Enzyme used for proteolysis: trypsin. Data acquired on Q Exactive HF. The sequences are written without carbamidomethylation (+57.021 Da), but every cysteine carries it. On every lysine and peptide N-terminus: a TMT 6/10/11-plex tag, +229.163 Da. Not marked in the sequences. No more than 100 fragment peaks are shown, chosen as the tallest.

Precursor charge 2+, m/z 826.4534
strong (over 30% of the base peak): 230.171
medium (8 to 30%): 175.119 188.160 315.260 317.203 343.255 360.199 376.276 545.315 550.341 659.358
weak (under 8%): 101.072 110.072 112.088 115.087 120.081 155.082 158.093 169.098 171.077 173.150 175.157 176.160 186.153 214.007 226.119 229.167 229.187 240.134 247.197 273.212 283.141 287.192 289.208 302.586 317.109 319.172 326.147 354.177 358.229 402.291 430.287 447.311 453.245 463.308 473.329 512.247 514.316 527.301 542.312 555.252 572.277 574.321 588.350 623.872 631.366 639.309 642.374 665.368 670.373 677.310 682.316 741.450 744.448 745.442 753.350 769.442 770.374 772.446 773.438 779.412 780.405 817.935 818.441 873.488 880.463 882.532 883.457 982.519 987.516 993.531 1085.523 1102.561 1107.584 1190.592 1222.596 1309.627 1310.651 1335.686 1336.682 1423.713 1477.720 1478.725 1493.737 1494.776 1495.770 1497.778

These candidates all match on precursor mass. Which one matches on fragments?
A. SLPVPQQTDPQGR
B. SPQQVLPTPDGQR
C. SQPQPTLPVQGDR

Answer: B

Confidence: 0.99
Peaks accounted for:
101.072,imm Q
112.088,imm R-NH3
158.093,y1-NH3
175.119,y1
230.171,tag ion
289.208,a1
317.203,b1
354.177,internal-PQQ
360.199,y3
453.245,internal-PQQV
514.316,a3
542.312,b3
555.252,y5-NH3
572.277,y5
642.374,a4
659.358,y12-H2O++
670.373,b4
741.450,a5
753.350,y7-NH3
769.442,b5
770.374,y7
817.935,p-NH3++
818.441,p-NH3++ isotope
882.532,b6
883.457,y8
982.519,y9
1335.686,y12
1336.682,y12 isotope